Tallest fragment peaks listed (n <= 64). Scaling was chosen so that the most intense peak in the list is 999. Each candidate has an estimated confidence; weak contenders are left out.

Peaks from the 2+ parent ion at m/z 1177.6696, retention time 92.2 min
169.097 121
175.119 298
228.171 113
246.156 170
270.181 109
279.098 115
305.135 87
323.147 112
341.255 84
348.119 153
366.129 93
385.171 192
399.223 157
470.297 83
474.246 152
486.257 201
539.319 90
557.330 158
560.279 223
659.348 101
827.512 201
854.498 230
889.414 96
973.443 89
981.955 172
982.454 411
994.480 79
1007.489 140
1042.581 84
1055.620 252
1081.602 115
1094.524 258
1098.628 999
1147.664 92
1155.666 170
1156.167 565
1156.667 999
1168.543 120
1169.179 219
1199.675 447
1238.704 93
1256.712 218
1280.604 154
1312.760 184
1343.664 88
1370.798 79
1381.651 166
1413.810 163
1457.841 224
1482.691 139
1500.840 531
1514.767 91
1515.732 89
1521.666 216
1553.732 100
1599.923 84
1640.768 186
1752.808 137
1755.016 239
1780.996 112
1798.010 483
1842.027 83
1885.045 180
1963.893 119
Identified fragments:
| m/z | ion |
|---|---|
| 1098.63 | y10 |
| 1500.84 | y14 |
| 1798.01 | y17 |
| 1199.68 | y11 |
| 175.12 | y1 |
| 854.50 | b8 |
| 1256.71 | b12 |
| 486.26 | internal-PTVST |
| 827.51 | y7 |
| 1312.76 | y12 |
| 1885.05 | y18 |
| 1155.67 | b11 |
| 1413.81 | y13 |
| 557.33 | b5 |
| 399.22 | internal-LTPS |
| 1081.60 | y10-NH3 |
| 228.17 | b2 |
| 1781.00 | y17-NH3 |
| 1238.70 | b12-H2O |
| 539.32 | b5-H2O |
| 1042.58 | b10 |
| 341.26 | b3 |
| 470.30 | b4 |
Proposed peptides:
#1 VKLESPTVSTLTPSSPGK(carb)LLTR: probable
Modifications: carbamylation on K18; Calculated mass: 2353.3217 Da; Share of listed intensity explained: 42%; Protein match: Pyrroline-5-carboxylate reductase 2 (PYCR2, Q96C36); Measured neutral mass: 2353.325 Da; Residues whose order the peaks leave open: V1-K2, P6-V8, P13-S15, P16-T21

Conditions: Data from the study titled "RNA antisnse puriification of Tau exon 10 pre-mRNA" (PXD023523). Derived from Homo sapiens. Sample details: strain: SH-SY5Y; material: cells; genotype: stably expressing Tau minigene; treatment: Tau minigene pre-mRNA probe pull-down; extract: RNA antisense purification after UV crosslinking. Enzymatic digestion was performed using trypsin. Acquisition details: instrument Q Exactive HF, fragmentation HCD.